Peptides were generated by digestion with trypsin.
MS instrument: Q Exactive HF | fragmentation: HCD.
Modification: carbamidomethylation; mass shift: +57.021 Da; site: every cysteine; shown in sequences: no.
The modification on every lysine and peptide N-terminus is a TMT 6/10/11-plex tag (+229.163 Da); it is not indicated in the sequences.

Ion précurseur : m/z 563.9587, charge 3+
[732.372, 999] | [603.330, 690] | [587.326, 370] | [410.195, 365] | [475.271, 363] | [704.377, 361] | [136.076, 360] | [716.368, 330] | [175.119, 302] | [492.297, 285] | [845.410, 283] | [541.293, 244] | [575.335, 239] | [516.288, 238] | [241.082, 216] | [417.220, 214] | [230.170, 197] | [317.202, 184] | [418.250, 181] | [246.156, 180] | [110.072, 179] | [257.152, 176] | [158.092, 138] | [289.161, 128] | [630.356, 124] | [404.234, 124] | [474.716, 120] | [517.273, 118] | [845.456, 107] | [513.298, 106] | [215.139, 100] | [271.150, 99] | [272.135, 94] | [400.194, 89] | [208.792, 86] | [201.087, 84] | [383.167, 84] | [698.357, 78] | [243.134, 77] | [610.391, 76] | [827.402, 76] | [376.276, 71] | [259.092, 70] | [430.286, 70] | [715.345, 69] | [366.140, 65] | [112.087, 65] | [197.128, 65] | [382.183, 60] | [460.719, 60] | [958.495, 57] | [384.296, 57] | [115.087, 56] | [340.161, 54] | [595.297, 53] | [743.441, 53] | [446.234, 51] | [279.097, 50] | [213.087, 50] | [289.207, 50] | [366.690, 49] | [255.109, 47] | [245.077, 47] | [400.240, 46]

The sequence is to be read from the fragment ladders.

Since the precursor at m/z 563.9587 has charge 3+, its neutral mass is 1688.854 Da.

In the y series, reading runs from the C-terminus and begins at water plus a proton (19.018):
y1 175.119: +156.101 = R
y2 289.161: +114.042 = N
y3 417.220: +128.059 = Q
y4 516.288: +99.068 = V
y5 587.326: +71.038 = A
y6 716.368: +129.042 = E
y7 845.410: +129.042 = E
y8 958.495: +113.085 = L/I
Subtract the last y ion from the whole peptide (MH+): 731.37 = an unread stretch

Reading from the N-terminal end, the b series starts at a proton (1.007):
b1 317.202: +316.195 = S with the terminal +229.16
b2 418.250: +101.048 = T
b3 475.271: +57.021 = G
b4 603.330: +128.059 = Q
b5 732.372: +129.042 = E
b6 845.456: +113.084 = L/I

The spectrum matches STGQELEEAVQNR, whose calculated mass is 1688.853 Da. The ladders do not distinguish L from I.

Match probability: 99%
Fragment annotation:
* 112.087 = imm(R-NH3)
* 158.092 = y1-NH3
* 175.119 = y1
* 201.087 = int EA
* 215.139 = int EL-CO
* 230.170 = tag ion
* 241.082 = int EE-H2O
* 243.134 = int EL
* 259.092 = int EE
* 271.150 = y2-H2O
* 272.135 = y2-NH3
* 289.161 = y2
* 289.207 = a1
* 317.202 = b1
* 400.194 = y3-NH3
* 400.240 = b2-H2O
* 417.220 = y3
* 418.250 = b2
* 475.271 = b3
* 516.288 = y4
* 575.335 = a4
* 587.326 = y5
* 603.330 = b4
* 698.357 = y6-H2O
* 704.377 = a5
* 715.345 = b5-NH3
* 716.368 = y6
* 732.372 = b5
* 827.402 = y7-H2O
* 845.410 = y7
* 845.456 = b6
* 958.495 = y8